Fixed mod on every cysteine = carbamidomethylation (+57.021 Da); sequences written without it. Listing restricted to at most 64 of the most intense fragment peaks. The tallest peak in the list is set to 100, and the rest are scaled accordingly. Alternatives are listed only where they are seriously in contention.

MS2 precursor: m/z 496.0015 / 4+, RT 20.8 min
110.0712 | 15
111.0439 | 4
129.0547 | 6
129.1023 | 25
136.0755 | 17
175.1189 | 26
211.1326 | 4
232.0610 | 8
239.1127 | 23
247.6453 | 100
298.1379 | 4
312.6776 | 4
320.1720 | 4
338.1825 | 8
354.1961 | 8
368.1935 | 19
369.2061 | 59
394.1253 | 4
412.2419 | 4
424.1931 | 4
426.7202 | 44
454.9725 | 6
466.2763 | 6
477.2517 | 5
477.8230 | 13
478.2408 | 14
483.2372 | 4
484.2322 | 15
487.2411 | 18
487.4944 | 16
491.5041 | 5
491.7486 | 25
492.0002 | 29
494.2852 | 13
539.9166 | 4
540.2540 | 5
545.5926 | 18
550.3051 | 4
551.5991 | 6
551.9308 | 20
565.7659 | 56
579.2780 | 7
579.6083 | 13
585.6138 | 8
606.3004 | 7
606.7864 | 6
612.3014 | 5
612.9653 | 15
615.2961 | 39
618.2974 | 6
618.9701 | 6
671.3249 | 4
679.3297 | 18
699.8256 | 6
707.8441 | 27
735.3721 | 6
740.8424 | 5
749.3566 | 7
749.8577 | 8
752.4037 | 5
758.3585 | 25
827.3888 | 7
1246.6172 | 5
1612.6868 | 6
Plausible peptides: {"KVTHTGQVYDDKDYRR": "99%"}
PTMs: none | Chemical formula: C85H133N27O28 | Observed mass: 1979.977 Da | Residues whose order the peaks leave open: V2-T3, K12-D13, Y14-R15
Labelled peaks: 110.07 (imm. H); 136.08 (imm. Y); 175.12 (y1+); 239.11 (internal-TH); 247.65 (y3++); 312.68 (b6++); 320.17 (internal-YR); 338.18 (internal-VTH); 368.19 (b7-NH3++); 369.21 (y5++); 394.13 (internal-YDD); 424.19 (internal-HTGQ); 426.72 (y6++); 466.28 (b4+); 477.25 (y3-NH3+); 484.23 (y7++); 491.50 (precursor-H2O++++); 491.75 (precursor-NH3++++); 492.00 (precursor-NH3++++ 13C); 494.29 (y3+); 550.31 (b5-NH3+); 551.60 (y13+++); 565.77 (y8++); 606.30 (y9-H2O++); 606.79 (y9-NH3++); 615.30 (y9++); 618.30 (y15+++); 679.33 (y10++); 707.84 (y11++); 735.37 (b7-NH3+); 749.36 (y12-H2O++); 749.86 (y12-NH3++); 752.40 (b7+); 758.36 (y12++)

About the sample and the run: The biological source of the sample is Homo sapiens. Fragment ions were generated by HCD.